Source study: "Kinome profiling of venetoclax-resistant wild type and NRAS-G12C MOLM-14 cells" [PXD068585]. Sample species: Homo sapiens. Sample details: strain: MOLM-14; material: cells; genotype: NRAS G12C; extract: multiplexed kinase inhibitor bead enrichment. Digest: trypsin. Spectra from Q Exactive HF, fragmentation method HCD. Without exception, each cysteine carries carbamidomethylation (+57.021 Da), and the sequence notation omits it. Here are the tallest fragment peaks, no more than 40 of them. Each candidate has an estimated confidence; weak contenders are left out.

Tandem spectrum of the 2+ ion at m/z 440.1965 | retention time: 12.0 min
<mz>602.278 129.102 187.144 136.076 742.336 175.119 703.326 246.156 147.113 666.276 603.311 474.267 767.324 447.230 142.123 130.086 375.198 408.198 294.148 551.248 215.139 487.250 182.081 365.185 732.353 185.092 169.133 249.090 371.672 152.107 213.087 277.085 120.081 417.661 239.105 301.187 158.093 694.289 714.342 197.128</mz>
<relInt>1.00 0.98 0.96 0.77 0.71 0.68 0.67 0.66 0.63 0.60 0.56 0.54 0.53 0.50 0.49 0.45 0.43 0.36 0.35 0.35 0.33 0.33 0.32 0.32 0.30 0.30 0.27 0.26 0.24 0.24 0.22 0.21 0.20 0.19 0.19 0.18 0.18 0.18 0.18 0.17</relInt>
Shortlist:
1) M(ox)EEVEAR (0.99)
Mods: oxidation on M1; Elemental formula: C34H58N10O15S; Mass error: -2.2 ppm; Matched intensity: 27%; Backbone bonds with an ion: 6 of 6; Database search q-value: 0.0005; Protein: Inner centromere protein (INCENP, Q9NQS7); Organism: Homo sapiens; Precursor neutral mass: 878.378 Da; Residues whose order the peaks leave open: none
Peak identities: 158.09 (y1-NH3), 175.12 (y1), 213.09 (b2-CH4SO), 246.16 (y2), 249.09 (a2), 277.09 (b2), 375.20 (y3), 408.20 (p-CH4SO++), 474.27 (y4), 603.31 (y5), 714.34 (y6-H2O), 732.35 (y6)
Probable co-eluting peptide: LTDADAM(ox)K [z=2] - 147.11 (y1), 215.14 (b2), 294.15 (y2), 365.19 (y3), 551.25 (y5), 666.28 (y6), 767.32 (y7)